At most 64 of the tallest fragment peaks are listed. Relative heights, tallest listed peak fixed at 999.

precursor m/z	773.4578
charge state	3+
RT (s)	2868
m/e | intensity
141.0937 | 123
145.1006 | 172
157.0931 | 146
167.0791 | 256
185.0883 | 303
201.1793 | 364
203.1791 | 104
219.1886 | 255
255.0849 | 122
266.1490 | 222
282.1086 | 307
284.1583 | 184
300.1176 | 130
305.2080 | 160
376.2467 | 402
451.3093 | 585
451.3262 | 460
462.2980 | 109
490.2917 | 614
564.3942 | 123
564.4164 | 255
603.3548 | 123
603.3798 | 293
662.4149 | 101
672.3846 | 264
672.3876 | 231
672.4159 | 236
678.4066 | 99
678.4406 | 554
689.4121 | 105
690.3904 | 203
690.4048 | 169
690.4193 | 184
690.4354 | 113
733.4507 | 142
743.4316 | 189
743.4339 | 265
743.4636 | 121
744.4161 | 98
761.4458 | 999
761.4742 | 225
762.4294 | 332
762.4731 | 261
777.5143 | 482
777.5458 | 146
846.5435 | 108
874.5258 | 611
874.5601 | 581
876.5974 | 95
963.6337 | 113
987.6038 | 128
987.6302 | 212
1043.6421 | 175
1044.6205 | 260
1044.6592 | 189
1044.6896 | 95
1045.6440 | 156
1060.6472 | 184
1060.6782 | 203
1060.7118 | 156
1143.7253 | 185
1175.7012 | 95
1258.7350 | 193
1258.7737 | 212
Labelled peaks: 451.33 [y_1+], 564.39 [y_2+], 678.44 [y_3+], 777.51 [y_4+], 876.60 [y_5+], 1060.68 [y_7+], 1175.70 [y_8+], 376.25 [b_1+], 490.29 [b_2+], 603.38 [b_3+], 690.40 [b_4+], 761.45 [b_5+], 874.53 [b_6+], 987.60 [b_7+], 1044.62 [b_8+], 1143.73 [b_9+], 1258.74 [b_10+], 1043.64 [y_7-NH3+], 672.39 [b_4-H2O+], 743.43 [b_5-H2O+], 744.42 [b_5-NH3+], 462.30 [a_2+], 662.41 [a_4+], 733.45 [a_5+], 266.15 [int(PSV-H2O)], 282.11 [int(DPS-H2O)], 284.16 [int(PSV)], 300.12 [int(DPS)]
Best candidate: (+304.21)-ANLSALLGVDPSVVNIK(+304.21)
Confidence: firm, 99%
Chemical formula: C90[13C]14H180N26[15N]2O30 | Monoisotopic mass: 2317.3831 Da | Intensity explained: 51%

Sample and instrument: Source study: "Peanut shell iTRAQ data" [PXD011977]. The sample is from Arachis hypogaea. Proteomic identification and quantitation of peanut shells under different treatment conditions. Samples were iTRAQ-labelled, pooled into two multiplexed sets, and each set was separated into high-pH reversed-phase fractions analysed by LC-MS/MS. The sample: run type: fraction series; material: shell; extract: high-pH reversed-phase peptide fraction; itraq channels: mixed treatment conditions. Digested with trypsin. Measurements were performed with TripleTOF 5600 as the instrument.